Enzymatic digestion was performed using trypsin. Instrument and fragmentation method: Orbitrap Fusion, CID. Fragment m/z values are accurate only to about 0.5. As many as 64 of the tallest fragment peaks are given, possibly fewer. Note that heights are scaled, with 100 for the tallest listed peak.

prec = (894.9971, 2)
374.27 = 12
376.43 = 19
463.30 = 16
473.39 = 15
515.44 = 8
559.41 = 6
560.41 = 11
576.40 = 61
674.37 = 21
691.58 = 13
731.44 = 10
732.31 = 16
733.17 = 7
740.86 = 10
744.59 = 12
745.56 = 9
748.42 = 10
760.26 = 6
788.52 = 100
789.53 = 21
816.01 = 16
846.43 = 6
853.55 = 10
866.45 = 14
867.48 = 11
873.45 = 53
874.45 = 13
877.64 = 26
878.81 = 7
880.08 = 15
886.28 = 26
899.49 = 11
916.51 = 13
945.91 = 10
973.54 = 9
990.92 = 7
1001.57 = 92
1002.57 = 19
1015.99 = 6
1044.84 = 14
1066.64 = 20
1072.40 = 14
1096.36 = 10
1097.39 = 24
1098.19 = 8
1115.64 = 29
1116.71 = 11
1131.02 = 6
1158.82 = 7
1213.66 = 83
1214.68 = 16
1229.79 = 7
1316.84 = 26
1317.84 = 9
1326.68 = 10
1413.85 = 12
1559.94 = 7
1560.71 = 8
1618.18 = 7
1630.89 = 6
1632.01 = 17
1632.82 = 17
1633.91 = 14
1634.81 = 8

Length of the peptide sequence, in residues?
Number of residues: 13.

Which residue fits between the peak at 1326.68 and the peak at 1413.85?
The gap amounts to 87.17; the matching residue is serine (S) at residue mass 87.03.

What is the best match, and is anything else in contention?
(+229.16)-GSVSNAQQPDLSK(+229.16)
Confidence: almost certain
Competing matches: none close

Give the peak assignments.
374.27 [b2] | 376.43 [y1] | 463.30 [y2] | 473.39 [b3] | 559.41 [y3-NH3] | 560.41 [b4] | 576.40 [y3] | 674.37 [b5] | 691.58 [y4] | 788.52 [y5] | 789.53 [y5 isotope] | 873.45 [b7] | 874.45 [b7 isotope] | 886.28 [parent-H2O++] | 916.51 [y6] | 973.54 [a8] | 1001.57 [b8] | 1002.57 [b8 isotope] | 1115.64 [y8] | 1116.71 [y8 isotope] | 1213.66 [b10] | 1214.68 [b10 isotope] | 1229.79 [y9] | 1316.84 [y10] | 1317.84 [y10 isotope] | 1326.68 [b11] | 1413.85 [b12]

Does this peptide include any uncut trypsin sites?
It has none.